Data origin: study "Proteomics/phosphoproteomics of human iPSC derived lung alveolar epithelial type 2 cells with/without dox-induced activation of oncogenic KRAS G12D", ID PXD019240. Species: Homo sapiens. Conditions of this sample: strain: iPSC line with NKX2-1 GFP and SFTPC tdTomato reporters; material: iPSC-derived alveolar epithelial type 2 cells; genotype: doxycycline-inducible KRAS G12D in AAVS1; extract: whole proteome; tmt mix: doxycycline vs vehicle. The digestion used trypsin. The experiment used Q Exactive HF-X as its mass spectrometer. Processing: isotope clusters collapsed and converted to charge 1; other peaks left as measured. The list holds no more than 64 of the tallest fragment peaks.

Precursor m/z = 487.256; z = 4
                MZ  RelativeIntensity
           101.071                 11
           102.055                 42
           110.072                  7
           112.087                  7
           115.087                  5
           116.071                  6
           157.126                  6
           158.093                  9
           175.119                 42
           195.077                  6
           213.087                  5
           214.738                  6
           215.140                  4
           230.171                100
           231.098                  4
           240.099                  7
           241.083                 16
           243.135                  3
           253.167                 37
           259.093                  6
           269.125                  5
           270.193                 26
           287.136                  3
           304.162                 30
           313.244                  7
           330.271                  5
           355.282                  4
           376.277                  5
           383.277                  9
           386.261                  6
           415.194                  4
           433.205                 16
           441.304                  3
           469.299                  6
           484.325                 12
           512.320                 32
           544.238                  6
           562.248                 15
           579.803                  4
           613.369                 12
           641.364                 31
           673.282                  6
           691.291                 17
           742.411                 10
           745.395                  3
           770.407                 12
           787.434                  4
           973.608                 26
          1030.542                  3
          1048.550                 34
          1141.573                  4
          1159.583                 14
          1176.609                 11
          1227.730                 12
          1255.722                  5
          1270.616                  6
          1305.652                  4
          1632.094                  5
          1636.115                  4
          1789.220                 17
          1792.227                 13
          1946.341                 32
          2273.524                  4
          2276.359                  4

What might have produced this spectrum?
{"LRLEEEQK(tmt)EEEER": "almost certain"}

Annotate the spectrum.
175.12 = y(1) +R, 304.16 = y(2) +E, 433.21 = y(3) +E, 562.25 = y(4) +E, 691.29 = y(5) +E, 1048.55 = y(6) +K(tmt), 1176.61 = y(7) +Q, 1305.65 = y(8) +E, 270.19 = b(2) +LR, 383.28 = b(3) +L, 512.32 = b(4) +E, 641.36 = b(5) +E, 770.41 = b(6) +E, 1255.72 = b(8) +QK(tmt), 158.09 = y(1)-NH3, 287.14 = y(2)-NH3, 415.19 = y(3)-H2O, 544.24 = y(4)-H2O, 673.28 = y(5)-H2O, 1030.54 = y(6)-H2O, 1159.58 = y(7)-NH3, 579.80 = y(7)-H2O 2+, 253.17 = b(2)-NH3, 355.28 = a(3), 484.33 = a(4), 613.37 = a(5), 742.41 = a(6), 1227.73 = a(8), 215.14 = LE-CO internal, 231.10 = EE-CO internal, 241.08 = EE-H2O internal, 243.14 = LE internal, 259.09 = EE internal, 745.40 = K(tmt)EEE internal, 101.07 = Imm-Q, 102.06 = Imm-E, 112.09 = Imm-R-NH3, 230.17 = intact tag

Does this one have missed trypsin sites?
2, after R2 and K8.

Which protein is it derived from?
DDRGK domain-containing protein 1 (DDRGK1, Q96HY6), residues 163 to 175.